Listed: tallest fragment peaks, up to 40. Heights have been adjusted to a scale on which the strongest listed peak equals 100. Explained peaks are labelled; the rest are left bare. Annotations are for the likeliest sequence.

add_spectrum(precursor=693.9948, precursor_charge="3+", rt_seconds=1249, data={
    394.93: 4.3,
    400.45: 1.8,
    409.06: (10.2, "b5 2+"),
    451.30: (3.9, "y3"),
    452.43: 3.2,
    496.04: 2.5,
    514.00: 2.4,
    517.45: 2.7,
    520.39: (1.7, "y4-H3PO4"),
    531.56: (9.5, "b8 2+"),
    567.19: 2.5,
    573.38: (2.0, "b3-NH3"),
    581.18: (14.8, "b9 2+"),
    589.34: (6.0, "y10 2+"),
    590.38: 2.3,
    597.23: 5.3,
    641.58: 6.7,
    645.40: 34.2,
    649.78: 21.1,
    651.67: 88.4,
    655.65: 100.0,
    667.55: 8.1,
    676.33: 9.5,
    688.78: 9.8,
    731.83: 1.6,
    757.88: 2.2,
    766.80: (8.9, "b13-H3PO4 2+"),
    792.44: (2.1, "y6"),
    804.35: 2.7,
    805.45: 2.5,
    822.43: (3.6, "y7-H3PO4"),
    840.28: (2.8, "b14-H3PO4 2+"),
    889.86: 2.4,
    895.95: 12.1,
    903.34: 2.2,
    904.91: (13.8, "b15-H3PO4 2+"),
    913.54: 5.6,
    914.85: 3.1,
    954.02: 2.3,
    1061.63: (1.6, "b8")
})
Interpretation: [+229.1629]-GRFPESSAVQSSS[+79.9663]FER
Reliability: 80%
Next best: [+229.1629]-GRFPESSAVQSS[+79.9663]SFER - 10%; [+229.1629]-GRFPESSAVQS[+79.9663]SSFER - 5%
These differ only in where the modification sits.
From protein: SAFB-like transcription modulator (SLTM, Q9NWH9)
Protein positions: 777-792
Taxon: Homo sapiens
Observed mass: 2078.963 Da

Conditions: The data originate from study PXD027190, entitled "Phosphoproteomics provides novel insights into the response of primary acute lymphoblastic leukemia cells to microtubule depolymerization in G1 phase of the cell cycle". Material from Homo sapiens was analysed. The sample: strain: ALL-5 primary acute lymphoblastic leukemia cells; material: cells (G1 phase, elutriated); health: acute lymphoblastic leukemia; medium: Iscove's Modified Dulbecco's Medium with supplements; extract: phosphopeptide enriched (TiO2 and Fe-NTA). Digestion enzyme: trypsin. The experiment used Orbitrap Fusion Lumos as its mass spectrometer. Fragment m/z values are accurate only to about 0.5.